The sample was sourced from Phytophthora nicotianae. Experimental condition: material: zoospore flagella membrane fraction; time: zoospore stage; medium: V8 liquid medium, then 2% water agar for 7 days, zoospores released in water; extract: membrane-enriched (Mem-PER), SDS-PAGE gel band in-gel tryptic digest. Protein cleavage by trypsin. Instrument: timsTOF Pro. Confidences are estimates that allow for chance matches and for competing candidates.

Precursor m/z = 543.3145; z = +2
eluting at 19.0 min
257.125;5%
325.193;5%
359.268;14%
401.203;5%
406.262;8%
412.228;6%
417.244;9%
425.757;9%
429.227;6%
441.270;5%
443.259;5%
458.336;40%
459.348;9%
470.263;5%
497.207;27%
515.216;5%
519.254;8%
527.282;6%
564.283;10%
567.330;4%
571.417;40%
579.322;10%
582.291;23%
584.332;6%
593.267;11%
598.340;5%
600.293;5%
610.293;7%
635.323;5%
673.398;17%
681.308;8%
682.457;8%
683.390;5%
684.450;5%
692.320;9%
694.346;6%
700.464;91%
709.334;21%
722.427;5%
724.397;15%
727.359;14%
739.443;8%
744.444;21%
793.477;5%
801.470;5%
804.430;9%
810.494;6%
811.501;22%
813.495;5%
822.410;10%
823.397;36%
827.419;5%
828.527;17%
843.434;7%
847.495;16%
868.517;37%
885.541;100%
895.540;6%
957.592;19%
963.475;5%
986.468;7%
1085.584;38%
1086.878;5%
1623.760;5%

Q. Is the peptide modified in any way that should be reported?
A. No modifications to list.

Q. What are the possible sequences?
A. EAGQEIVIVK - 0.99

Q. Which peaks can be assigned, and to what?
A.
885.541 → y8
700.464 → y6
571.417 → y5
458.336 → y4
868.517 → y8-NH3
497.207 → b5-H2O
811.501 → y7-NH3
828.527 → y7
359.268 → y3
727.359 → b7
682.457 → y6-H2O
610.293 → b6-H2O
810.494 → y7-H2O
515.216 → b5
257.125 → internal AGQ
470.263 → internal QEIV

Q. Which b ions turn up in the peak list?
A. b5 and b7.

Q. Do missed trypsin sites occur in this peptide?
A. None were missed.

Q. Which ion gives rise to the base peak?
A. mz=885.541; ion=y8; description=the last 8 residues (GQEIVIVK), charge 1+